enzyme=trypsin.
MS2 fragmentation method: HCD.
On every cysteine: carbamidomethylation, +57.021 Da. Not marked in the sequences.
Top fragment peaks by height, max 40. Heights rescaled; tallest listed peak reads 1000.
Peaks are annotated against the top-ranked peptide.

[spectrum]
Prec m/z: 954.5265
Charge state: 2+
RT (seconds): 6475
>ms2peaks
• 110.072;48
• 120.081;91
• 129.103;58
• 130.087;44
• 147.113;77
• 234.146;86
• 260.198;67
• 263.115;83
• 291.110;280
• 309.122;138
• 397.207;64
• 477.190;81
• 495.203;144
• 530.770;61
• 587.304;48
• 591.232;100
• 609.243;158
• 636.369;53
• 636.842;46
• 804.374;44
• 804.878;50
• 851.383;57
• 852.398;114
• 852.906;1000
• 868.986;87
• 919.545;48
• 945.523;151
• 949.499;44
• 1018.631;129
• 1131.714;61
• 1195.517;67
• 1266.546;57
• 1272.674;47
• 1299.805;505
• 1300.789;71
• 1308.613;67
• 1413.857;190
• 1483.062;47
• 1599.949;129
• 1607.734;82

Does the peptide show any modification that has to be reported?
Yes. To report: acetylation on the N-terminus.

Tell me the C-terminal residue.
Lysine, written K.

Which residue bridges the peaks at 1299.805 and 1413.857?
The two peaks differ by 114.052; this matches asparagine (N), residue mass 114.043.

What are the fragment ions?
110.072 is H immonium; 129.103 is y1-H2O; 130.087 is y1-NH3; 147.113 is y1; 260.198 is y2; 291.110 is b2-H2O; 309.122 is b2; 477.190 is b3-H2O; 495.203 is b3; 530.770 is b9²⁺; 587.304 is b10²⁺; 591.232 is b4-H2O; 609.243 is b4; 636.369 is y5; 636.842 is b11²⁺; 868.986 is y15²⁺; 919.545 is y8; 945.523 is p-H2O²⁺; 1018.631 is y9; 1131.714 is y10; 1272.674 is b11; 1299.805 is y12; 1413.857 is y13; 1599.949 is y14

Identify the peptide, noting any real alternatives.
[+42.0106]-EHWNPAIVALVYNVLK
Confidence in the match: 99%

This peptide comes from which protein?
Serine/threonine-protein phosphatase 2A 56 kDa regulatory subunit epsilon isoform (PPP2R5E, Q16537), residues 397 to 412.

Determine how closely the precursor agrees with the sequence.
With a calculated m/z of 954.5225, the error comes to +4.2 ppm.